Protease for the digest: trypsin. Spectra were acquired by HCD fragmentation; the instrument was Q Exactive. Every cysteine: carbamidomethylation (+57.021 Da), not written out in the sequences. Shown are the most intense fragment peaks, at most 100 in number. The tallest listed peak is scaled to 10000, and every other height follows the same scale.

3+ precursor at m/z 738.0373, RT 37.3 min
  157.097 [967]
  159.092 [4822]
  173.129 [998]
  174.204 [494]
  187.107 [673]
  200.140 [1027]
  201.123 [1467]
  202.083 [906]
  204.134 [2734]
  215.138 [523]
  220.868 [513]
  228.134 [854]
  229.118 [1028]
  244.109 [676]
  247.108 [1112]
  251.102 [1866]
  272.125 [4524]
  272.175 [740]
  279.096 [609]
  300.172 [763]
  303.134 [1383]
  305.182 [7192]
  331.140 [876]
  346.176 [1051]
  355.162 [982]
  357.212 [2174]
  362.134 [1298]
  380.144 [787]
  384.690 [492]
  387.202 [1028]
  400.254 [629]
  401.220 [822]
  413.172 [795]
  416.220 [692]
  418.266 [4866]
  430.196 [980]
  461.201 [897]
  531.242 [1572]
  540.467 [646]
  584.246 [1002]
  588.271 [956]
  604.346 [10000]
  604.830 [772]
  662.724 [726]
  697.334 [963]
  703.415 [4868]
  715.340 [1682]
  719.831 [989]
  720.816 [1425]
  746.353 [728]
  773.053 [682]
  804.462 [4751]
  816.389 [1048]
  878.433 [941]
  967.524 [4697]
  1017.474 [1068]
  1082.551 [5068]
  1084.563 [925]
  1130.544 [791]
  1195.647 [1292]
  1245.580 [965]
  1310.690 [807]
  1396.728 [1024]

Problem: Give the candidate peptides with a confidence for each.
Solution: VGDISGWTSNLDYTVWLTGK (99%)

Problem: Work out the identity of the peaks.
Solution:
157.097 b2
159.092 imm. W
187.107 y2-NH3
200.140 int. NL-CO
201.123 y4-NH3++
202.083 int. SN
204.134 y2
215.138 int. LT
228.134 int. NL
229.118 int. DI
244.109 int. GW
251.102 int. DY-CO
272.125 b3
272.175 int. WL-CO
279.096 int. DY
300.172 int. WL
305.182 y3
331.140 int. SGW
362.134 int. DYT-H2O
380.144 int. DYT
387.202 int. TVW
400.254 y4-H2O
401.220 int. WLT
418.266 y4
430.196 int. SNLD
604.346 y5
697.334 b7-H2O
703.415 y6
715.340 b7
804.462 y7
816.389 b8
967.524 y8
1082.551 y9
1130.544 b11
1195.647 y10
1245.580 b12